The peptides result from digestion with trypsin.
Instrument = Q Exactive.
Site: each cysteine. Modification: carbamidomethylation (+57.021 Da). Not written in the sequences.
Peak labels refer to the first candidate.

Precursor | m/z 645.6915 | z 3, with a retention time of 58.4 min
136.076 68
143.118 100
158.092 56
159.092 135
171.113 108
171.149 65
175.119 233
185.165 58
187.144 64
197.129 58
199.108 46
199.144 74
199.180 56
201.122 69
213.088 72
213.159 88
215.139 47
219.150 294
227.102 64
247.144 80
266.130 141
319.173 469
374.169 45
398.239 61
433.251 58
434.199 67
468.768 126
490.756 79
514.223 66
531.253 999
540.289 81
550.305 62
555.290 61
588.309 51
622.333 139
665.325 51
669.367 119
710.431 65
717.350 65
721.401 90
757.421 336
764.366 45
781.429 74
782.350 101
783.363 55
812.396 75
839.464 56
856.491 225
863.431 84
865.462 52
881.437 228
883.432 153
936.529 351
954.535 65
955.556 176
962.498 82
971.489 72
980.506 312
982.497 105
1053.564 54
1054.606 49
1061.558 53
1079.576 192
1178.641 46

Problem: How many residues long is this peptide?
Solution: 20 amino acid residues.

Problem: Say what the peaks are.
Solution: y1 (175.119), y3 (319.173), y4 (434.199), y5 (531.253), y5(2+) (266.130), y7 (757.421), y8 (856.491), y9 (955.556), b2 (171.113), b5 (398.239), b10 (881.437), b11 (980.506), b12 (1079.576), b13 (1178.641), y1-NH3 (158.092), y5-NH3 (514.223), y8-NH3 (839.464), b10-H2O (863.431), b11-H2O (962.498), b12-H2O (1061.558), a2 (143.118), int. VV-CO (171.149), int. VL-CO (185.165), int. VV (199.144), int. PD (213.088), int. VL (213.159)

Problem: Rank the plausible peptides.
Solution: VAGGLGPDDVVVVLLPDSGR
ID confidence: secure, 99%

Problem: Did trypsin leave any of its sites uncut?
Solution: None.

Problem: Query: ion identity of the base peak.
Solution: For m/z 531.253, the assignment is y5: the last 5 residues (PDSGR), charge 1+.

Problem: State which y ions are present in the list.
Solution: y1, y3, y4, y5, y7, y8 and y9.

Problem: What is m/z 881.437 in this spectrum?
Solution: Identity of m/z 881.437: b10 - the first 10 residues (VAGGLGPDDV), charge 1+.